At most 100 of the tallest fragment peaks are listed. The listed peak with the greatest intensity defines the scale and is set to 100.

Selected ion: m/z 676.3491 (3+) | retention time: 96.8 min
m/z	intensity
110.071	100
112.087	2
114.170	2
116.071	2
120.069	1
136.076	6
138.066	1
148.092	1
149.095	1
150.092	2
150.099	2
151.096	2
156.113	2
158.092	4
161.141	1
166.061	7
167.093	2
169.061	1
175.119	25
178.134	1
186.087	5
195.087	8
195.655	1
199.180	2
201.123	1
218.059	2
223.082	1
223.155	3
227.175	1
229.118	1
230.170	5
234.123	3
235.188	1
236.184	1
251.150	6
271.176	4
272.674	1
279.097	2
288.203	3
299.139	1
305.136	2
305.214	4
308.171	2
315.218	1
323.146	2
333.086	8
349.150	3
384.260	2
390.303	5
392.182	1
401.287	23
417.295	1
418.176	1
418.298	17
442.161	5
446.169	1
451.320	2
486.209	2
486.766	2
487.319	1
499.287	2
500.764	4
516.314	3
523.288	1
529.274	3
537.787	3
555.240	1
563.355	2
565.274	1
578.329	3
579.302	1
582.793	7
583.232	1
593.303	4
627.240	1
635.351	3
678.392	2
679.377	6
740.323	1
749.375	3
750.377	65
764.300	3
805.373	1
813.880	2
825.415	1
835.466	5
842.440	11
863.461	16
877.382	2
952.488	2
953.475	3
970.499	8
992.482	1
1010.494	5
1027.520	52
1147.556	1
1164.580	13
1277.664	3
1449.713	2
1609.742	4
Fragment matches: 175.119 y1 +R | 288.203 y2 +L | 401.287 y3 +L | 516.314 y4 +D | 679.377 y5 +Y | 842.440 y6 +Y | 970.499 y7 +Q | 1027.520 y8 +G | 1164.580 y9 +H | 582.793 y9++ | 1277.664 y10 +I | 1449.713 y12 +GD | 1609.742 y13 +C[+57.0215] | 805.373 y13++ | 418.298 b1 +[+304.2071]-I | 578.329 b2 +C[+57.0215] | 635.351 b3 +G | 750.377 b4 +D | 863.461 b5 +I | 500.764 b6++ +H | 529.274 b7++ +G | 593.303 b8++ +Q | 813.880 b11++ +YYD | 158.092 y1-NH3 | 271.176 y2-NH3 | 384.260 y3-NH3 | 499.287 y4-NH3 | 825.415 y6-NH3 | 952.488 y7-H2O | 953.475 y7-NH3 | 1010.494 y8-NH3 | 1147.556 y9-NH3 | 390.303 a1 | 835.466 a5 | 167.093 internal HG-CO | 186.087 internal GQ | 195.087 internal HG | 199.180 internal LL-CO | 201.123 internal DI-CO | 218.059 internal C[+57.0215]G | 223.155 internal IH-CO | 227.175 internal LL | 229.118 internal DI | 251.150 internal IH | 279.097 internal YD | 308.171 internal IHG | 323.146 internal HGQ | 333.086 internal C[+57.0215]GD | 349.150 internal GQY | 392.182 internal YDL | 442.161 internal YYD | 446.169 internal C[+57.0215]GDI | 486.209 internal HGQY | 555.240 internal YYDL | 110.071 imm(H) | 112.087 imm(R-NH3) | 136.076 imm(Y) | 305.214 cleaved tag
Match: [+304.2071]-IC[+57.0215]GDIHGQYYDLLR (99%)
Modified residues: a TMTpro tag on the N-terminus and carbamidomethylation on C2
Theoretical neutral mass: 2026.0267 Da
Matched intensity: 86%
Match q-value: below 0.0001
Measured neutral mass: 2026.025 Da
Order not shown by the fragments: none

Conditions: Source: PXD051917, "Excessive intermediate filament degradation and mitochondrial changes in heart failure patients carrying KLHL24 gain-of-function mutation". Organism(s): Homo sapiens. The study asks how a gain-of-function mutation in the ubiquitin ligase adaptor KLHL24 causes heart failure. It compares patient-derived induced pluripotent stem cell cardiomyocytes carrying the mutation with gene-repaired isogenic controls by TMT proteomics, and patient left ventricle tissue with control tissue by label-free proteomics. The peptides come from proteins digested with trypsin. Fragmentation by HCD; spectra measured on Orbitrap Exploris 480.